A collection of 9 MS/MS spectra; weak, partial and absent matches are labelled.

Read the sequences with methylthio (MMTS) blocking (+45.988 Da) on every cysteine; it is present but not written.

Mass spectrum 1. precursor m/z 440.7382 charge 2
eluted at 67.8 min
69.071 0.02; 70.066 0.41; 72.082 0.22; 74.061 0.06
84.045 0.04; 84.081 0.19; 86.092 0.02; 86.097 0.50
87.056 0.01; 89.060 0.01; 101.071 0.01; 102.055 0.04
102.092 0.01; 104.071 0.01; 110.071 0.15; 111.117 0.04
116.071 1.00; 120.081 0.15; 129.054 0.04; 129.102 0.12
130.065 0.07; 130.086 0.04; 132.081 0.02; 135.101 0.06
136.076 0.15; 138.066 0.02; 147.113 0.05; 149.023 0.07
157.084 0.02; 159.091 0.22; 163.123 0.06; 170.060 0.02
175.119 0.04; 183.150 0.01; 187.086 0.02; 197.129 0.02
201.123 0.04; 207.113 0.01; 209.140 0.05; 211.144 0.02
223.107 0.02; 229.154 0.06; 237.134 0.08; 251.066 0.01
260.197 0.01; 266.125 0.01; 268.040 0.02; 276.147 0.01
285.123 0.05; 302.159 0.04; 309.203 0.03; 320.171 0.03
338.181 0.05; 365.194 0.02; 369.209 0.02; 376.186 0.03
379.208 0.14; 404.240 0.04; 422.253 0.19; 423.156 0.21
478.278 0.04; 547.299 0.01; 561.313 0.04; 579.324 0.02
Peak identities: y1 +P at 116.07, y5²⁺ at 320.17, b3 +IQH at 379.21, b4 +V at 478.28, b5 +T at 579.32, b5-H2O at 561.31, internal VT at 201.12, internal HV-CO at 209.14, internal HV at 237.13, internal QH at 266.13, internal HVT at 338.18, internal QHV at 365.19, imm(P) at 70.07, imm(V) at 72.08, imm(T) at 74.06, imm(Q-NH3) at 84.05, imm(L/I) at 86.10, imm(Q) at 101.07, imm(H) at 110.07, imm(W) at 159.09
Candidates, best first:
- IQHVTWP (confidence 98%)

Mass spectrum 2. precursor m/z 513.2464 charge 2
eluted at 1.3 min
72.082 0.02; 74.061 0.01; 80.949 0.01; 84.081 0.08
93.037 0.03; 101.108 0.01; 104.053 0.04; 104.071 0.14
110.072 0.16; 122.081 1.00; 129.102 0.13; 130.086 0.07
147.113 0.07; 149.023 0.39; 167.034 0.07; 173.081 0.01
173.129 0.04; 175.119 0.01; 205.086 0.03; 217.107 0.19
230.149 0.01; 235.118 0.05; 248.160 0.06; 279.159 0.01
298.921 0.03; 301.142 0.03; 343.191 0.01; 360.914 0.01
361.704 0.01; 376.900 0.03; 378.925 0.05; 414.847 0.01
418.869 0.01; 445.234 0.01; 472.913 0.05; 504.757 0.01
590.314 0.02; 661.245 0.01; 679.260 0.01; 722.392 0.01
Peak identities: y1 +K at 147.11, y2 +T at 248.16, y6 at 722.39, y6²⁺ at 361.70, b6 at 679.26, y1-H2O at 129.10, y1-NH3 at 130.09, y2-H2O at 230.15, b6-H2O at 661.25, imm(V) at 72.08, imm(T) at 74.06, imm(K-NH3) at 84.08, imm(K) at 101.11, imm(M) at 104.05, imm(H) at 110.07
Candidates, best first:
- DGMHHTVTK (confidence 99%)

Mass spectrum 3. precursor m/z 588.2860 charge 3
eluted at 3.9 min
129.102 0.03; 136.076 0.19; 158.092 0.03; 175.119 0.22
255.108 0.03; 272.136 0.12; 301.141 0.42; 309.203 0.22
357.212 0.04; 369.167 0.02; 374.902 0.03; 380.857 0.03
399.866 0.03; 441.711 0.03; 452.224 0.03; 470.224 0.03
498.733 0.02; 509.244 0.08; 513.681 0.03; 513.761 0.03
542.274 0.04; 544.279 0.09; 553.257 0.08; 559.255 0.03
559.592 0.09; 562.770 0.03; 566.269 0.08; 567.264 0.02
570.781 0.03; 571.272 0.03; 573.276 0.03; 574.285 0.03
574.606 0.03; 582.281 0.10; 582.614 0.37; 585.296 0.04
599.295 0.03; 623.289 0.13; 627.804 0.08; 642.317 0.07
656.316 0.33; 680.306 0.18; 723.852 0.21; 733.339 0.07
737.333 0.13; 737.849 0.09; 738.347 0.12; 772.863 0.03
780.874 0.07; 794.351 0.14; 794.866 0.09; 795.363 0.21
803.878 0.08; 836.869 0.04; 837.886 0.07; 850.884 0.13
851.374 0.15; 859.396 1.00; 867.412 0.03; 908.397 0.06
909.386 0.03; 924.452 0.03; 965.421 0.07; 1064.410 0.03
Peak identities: y1 +R at 175.12, y3 +YN at 452.22, b11²⁺ at 656.32, b12²⁺ +Y at 737.85, b13²⁺ +N at 794.87, y1-NH3 at 158.09, y2-NH3 at 272.14, b10-NH3²⁺ at 574.29, precursor-H2O³⁺ at 582.28, precursor-NH3³⁺ at 582.61, imm(Y) at 136.08, b12²⁺ 13C at 738.35
Candidates, best first:
- [Gln->pyro-Glu]-QLLNCLHVITM[Oxidation]YNR (confidence 75%)

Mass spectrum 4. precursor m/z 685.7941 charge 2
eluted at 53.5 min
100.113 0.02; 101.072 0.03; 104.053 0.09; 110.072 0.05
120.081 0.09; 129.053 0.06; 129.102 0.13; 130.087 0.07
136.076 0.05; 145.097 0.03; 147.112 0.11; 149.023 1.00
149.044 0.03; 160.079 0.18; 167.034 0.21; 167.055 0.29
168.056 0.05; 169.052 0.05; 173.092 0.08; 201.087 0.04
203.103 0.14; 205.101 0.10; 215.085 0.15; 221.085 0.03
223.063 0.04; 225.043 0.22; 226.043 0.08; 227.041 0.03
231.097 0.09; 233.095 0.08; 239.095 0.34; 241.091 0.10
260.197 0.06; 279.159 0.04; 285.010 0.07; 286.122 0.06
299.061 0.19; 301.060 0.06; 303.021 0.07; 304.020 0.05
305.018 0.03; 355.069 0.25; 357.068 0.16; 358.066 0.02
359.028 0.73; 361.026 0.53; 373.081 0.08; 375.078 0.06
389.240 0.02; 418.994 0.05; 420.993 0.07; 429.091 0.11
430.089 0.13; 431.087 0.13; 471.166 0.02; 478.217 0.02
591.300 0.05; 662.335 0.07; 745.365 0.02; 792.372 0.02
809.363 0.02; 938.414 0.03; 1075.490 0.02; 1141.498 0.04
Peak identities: y1 +K at 147.11, y2 +L at 260.20, y3 +E at 389.24, y5 +SD at 591.30, y6 +A at 662.34, y7 +M[Oxidation] at 809.36, y8 +E at 938.41, b2 +MT at 233.10, y1-H2O at 129.10, y1-NH3 at 130.09, b2-H2O at 215.09, b3-H2O at 286.12, a2 at 205.10, imm(M) at 104.05
Candidates, best first:
- MTAEEM[Oxidation]ASDELK (confidence 90%)

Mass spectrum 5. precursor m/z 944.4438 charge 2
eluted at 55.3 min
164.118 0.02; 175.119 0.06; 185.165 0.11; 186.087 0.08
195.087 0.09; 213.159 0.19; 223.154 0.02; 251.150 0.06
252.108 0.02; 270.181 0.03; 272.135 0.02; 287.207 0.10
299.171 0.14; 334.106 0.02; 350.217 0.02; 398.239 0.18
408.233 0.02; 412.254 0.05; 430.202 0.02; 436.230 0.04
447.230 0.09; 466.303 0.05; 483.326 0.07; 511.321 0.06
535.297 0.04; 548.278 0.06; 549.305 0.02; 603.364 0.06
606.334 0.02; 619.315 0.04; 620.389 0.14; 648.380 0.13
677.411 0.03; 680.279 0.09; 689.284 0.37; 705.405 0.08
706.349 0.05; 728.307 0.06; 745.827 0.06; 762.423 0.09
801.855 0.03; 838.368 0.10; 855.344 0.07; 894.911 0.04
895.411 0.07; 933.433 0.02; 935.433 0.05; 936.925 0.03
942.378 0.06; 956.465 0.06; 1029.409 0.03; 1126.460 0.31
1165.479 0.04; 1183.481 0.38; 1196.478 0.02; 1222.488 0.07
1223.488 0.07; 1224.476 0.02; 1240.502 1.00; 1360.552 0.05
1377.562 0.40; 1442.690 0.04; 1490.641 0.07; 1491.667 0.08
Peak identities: y1 +R at 175.12, y4 +GTN at 447.23, y5 +T at 548.28, y6 +A at 619.32, y7 +S at 706.35, y8 +C at 855.34, y9 +S at 942.38, y10 +S at 1029.41, y11 +P at 1126.46, y12 +G at 1183.48, y13 +G at 1240.50, y14 +H at 1377.56, y14²⁺ at 689.28, y15 +L at 1490.64, y15²⁺ at 745.83, y17²⁺ +GQ at 838.37, y18²⁺ +L at 894.91, b2 +VL at 213.16, b3 +G at 270.18, b4 +Q at 398.24, b5 +L at 511.32, b6 +H at 648.38, b7 +G at 705.41, b8 +G at 762.42, y2-NH3 at 272.14, y4-NH3 at 430.20, y12-H2O at 1165.48, y13-H2O at 1222.49, y14-H2O²⁺ at 680.28, a2 at 185.17, a5 at 483.33, a6 at 620.39, a7 at 677.41, precursor-H2O²⁺ at 935.43, internal GQ at 186.09, internal HG at 195.09, internal LH-CO at 223.15, internal LH at 251.15, internal HGG at 252.11, internal LGQ at 299.17, internal LGQL at 412.25, internal GQLH at 436.23, y18²⁺ 13C at 895.41, y13-H2O 13C at 1223.49
Candidates, best first:
- VLGQLHGGPSSCSATGTNR (confidence 99%)

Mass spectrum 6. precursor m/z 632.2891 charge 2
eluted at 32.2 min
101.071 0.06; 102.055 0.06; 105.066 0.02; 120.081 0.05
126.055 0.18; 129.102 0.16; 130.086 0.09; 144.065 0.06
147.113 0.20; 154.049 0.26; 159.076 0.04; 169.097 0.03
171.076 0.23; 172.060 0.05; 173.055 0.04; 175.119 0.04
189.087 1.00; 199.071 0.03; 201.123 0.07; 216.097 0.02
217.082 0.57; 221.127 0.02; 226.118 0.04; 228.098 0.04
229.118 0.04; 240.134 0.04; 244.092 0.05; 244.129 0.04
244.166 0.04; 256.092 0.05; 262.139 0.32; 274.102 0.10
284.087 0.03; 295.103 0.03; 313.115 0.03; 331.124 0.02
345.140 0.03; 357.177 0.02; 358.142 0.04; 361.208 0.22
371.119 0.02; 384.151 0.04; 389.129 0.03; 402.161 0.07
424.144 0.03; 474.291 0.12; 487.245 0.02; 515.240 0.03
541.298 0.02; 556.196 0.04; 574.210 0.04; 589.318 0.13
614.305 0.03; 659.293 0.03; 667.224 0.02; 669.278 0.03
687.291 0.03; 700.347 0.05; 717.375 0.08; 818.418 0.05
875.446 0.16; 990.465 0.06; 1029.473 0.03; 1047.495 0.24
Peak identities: y1 +K at 147.11, y2 +D at 262.14, y3 +V at 361.21, y4 +I at 474.29, y5 +D at 589.32, y6 +Q at 717.38, y7 +T at 818.42, y8 +G at 875.45, y9 +D at 990.47, y10 +G at 1047.50, b2 +SE at 217.08, b3 +G at 274.10, b4 +D at 389.13, y1-H2O at 129.10, y1-NH3 at 130.09, y2-H2O at 244.13, y6-NH3 at 700.35, y10-H2O at 1029.47, y10-H2O²⁺ at 515.24, b2-H2O at 199.07, b3-H2O at 256.09, b4-H2O at 371.12, a2 at 189.09, internal GT at 159.08, internal GD at 173.06, internal DI-CO at 201.12, internal QD-CO at 216.10, internal DI at 229.12, internal QD at 244.09, internal GDGT at 331.12, internal TQD at 345.14, internal QDI at 357.18, internal DGTQ at 402.16, imm(Q) at 101.07, imm(E) at 102.06
Candidates, best first:
- SEGDGTQDIVDK (confidence 99%)

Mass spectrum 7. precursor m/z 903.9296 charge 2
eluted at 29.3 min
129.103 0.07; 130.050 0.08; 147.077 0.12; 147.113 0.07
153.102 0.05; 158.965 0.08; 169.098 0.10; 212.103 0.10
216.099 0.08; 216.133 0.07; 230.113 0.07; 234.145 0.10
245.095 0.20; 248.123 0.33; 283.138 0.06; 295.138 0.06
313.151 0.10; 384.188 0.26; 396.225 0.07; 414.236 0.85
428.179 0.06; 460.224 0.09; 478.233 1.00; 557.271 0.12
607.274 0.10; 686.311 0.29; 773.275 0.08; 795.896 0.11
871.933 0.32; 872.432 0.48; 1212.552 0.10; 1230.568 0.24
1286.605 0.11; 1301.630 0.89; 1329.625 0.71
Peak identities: y1 +K at 147.11, y2 +S at 234.15, y4 +PM[Oxidation] at 478.23, b5 at 557.27, b6 +E at 686.31, b12 at 1230.57, b13 +V at 1329.63, y1-H2O at 129.10, y2-H2O at 216.13, y4-CH4SO at 414.24, y4-H2O at 460.22, b12-H2O at 1212.55, b12-NH3²⁺ at 607.27, a13 at 1301.63, precursor-CH4SO²⁺ at 871.93, precursor-CH4SO²⁺ 13C at 872.43
Candidates, best first:
- RAAEEEPSTSATVPM[Oxidation]SK (confidence 90%)

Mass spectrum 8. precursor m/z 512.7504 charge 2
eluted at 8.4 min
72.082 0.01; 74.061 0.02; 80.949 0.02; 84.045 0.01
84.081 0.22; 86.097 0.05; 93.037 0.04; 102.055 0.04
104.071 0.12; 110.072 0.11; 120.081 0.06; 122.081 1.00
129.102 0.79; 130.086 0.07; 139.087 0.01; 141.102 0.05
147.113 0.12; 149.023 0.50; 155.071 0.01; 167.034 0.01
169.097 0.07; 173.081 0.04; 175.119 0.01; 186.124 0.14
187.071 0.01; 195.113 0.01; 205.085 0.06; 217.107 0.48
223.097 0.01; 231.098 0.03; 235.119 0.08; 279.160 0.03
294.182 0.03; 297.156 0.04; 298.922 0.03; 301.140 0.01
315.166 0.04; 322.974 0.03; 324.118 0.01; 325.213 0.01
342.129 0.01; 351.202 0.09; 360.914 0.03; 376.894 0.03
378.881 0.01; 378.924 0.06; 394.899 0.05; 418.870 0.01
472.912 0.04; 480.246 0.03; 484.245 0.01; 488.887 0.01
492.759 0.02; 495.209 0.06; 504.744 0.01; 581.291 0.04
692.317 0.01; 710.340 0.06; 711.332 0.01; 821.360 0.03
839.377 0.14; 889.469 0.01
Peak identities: y1 +K at 147.11, y2 +F at 294.18, y3 +G at 351.20, y4 +E at 480.25, y5 +T at 581.29, y6 +E at 710.34, y7 +E at 839.38, y8²⁺ +K at 484.25, b2 +GK at 186.12, b3 +E at 315.17, y1-H2O at 129.10, y1-NH3 at 130.09, y7-H2O at 821.36, b2-NH3 at 169.10, b3-H2O at 297.16, imm(T) at 74.06, imm(E-H2O) at 84.05, imm(K-NH3) at 84.08, imm(E) at 102.06, imm(F) at 120.08
Candidates, best first:
- GKEETEGFK (confidence 99%)

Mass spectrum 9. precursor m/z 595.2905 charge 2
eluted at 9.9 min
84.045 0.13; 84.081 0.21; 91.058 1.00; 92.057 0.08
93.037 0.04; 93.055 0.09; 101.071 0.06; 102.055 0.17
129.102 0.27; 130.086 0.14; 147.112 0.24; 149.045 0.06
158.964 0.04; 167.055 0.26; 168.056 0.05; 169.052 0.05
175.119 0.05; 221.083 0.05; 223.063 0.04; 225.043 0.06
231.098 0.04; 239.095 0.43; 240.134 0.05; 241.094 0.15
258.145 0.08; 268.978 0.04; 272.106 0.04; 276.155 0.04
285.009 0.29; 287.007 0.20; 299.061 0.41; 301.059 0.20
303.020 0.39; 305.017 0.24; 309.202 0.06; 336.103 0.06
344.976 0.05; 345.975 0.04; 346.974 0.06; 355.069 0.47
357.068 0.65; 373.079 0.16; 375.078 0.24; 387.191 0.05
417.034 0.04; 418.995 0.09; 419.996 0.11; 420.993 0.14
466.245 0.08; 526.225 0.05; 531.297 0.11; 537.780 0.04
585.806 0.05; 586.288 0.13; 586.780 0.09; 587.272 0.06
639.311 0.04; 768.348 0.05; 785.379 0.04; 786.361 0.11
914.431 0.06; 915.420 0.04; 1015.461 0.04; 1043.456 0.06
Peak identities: y1 +K at 147.11, y2 +E at 276.16, y7²⁺ at 466.25, b6 at 786.36, b8 +QE at 1043.46, y1-H2O at 129.10, y1-NH3 at 130.09, y2-H2O at 258.15, y3-NH3 at 387.19, b4-H2O at 526.23, b5-H2O at 639.31, b6-H2O at 768.35, a1 at 102.06, a2 at 231.10, a8 at 1015.46, precursor-H2O²⁺ at 586.29, imm(E-H2O) at 84.05, imm(K-NH3) at 84.08, imm(Q) at 101.07
Candidates, best first:
- EEERLEQEK (confidence 98%)

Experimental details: Organism(s): Homo sapiens. The study searched for physical interactors of the chromatin reader BRD4 in human leukemia cells. BRD4 was immunopurified from nuclear extracts of several leukemia cell lines and compared with IgG control pull-downs by LC-MS/MS, which identified the folate enzyme MTHFD1 as a BRD4 interactor. Conditions of this sample: material: nuclear extract of leukemia cells; extract: BRD4 immunopurification, on-bead digest. The peptides result from digestion with trypsin. Instrument: Q Exactive, HCD.